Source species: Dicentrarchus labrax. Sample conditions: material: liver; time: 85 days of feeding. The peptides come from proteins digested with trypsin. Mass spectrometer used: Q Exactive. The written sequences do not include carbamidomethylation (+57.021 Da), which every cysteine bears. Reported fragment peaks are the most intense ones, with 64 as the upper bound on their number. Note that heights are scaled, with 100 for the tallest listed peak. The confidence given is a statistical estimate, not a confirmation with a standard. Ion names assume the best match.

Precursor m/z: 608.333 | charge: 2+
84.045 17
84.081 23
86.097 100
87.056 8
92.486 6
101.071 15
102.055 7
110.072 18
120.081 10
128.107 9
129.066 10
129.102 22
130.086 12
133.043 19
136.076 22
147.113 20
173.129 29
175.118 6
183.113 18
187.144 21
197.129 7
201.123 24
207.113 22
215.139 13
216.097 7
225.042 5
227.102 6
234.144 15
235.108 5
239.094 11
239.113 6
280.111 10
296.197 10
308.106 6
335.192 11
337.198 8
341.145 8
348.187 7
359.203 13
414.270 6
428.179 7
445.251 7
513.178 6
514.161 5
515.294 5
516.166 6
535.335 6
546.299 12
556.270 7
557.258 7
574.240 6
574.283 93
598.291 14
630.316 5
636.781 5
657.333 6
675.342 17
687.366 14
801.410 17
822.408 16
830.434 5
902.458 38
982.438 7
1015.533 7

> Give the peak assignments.
147.113: y1+ +K
234.144: y2+ +S
348.187: y3+ +N
574.283: y5+ +PE
687.366: y6+ +L
801.410: y7+ +N
902.458: y8+ +T
1015.533: y9+ +I
201.123: b2+ +VT
129.102: y1-H2O+
130.086: y1-NH3+
556.270: y5-H2O+
557.258: y5-NH3+
183.113: b2-H2O+
296.197: b3-H2O+
173.129: a2+
187.144: internal TI-CO
197.129: internal TI-H2O
215.139: internal TI
216.097: internal TN
227.102: internal PE
341.145: internal PEN
428.179: internal PENS
84.045: E-H2O immonium
84.081: K-NH3 immonium
86.097: L/I immonium
87.056: N immonium
102.055: E immonium

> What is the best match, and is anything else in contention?
1) VTITNLPENSK | secure
Apparently also in the isolation window: AYCFETAAQR/2 at m/z 608.77, with y1+ 175.118, b2+ 235.108, y4+ 445.251, y5+ 546.299, y6+ 675.342, y7+ 822.408, y8+ 982.438